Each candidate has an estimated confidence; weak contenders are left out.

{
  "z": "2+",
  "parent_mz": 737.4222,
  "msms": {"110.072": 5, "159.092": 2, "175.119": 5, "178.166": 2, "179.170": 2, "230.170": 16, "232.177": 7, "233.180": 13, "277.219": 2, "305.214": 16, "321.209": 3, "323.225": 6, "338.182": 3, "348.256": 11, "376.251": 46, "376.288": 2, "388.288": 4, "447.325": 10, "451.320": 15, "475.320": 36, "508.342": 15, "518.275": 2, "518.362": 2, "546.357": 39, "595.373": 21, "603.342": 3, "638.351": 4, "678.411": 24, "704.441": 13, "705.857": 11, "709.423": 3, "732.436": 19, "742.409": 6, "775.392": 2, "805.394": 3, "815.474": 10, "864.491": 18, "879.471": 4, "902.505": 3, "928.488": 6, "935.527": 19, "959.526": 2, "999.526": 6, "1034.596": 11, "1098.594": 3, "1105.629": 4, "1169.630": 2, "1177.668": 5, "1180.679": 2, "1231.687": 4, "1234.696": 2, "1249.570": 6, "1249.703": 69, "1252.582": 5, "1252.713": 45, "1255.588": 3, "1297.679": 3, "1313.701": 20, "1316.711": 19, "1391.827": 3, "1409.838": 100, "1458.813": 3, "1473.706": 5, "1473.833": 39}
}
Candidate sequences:
- [TMTpro]-AVAWM[Oxidation]SGK[TMTpro]: confident
Mods: a TMTpro tag on the N-terminus, oxidation on M5 and a TMTpro tag on K8; Formula: C54[13C]14H110N12[15N]4O17S; Mass error: -0.6 ppm; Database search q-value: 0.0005; Taxon: Python bivittatus; Measured neutral mass: 1472.830 Da
Annotation: 159.092 = Imm-W | 305.214 = cleaved tag | 348.256 = a1 | 376.251 = b1 | 447.325 = a2 | 451.320 = y1 | 475.320 = b2 | 508.342 = y2 | 518.362 = a3 | 546.357 = b3 | 595.373 = y3 | 678.411 = y4-64 | 704.441 = a4 | 732.436 = b4 | 742.409 = y4 | 815.474 = b5-64 | 864.491 = y5-64 | 879.471 = b5 | 902.505 = b6-64 | 928.488 = y5 | 935.527 = y6-64 | 959.526 = b7-64 | 999.526 = y6 | 1034.596 = y7-64 | 1098.594 = y7 | 1473.833 = precursor

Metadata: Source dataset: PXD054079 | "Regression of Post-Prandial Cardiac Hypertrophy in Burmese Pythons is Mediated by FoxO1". Sample origin: Python bivittatus. Experimental condition: material: heart ventricle tissue; mixed: pooled feeding timepoints (TMT multiplex). For digestion, trypsin was used. Tandem mass spectra were obtained on Q Exactive HF-X. Fragments with a clear isotope pattern were recalculated as singly charged ions.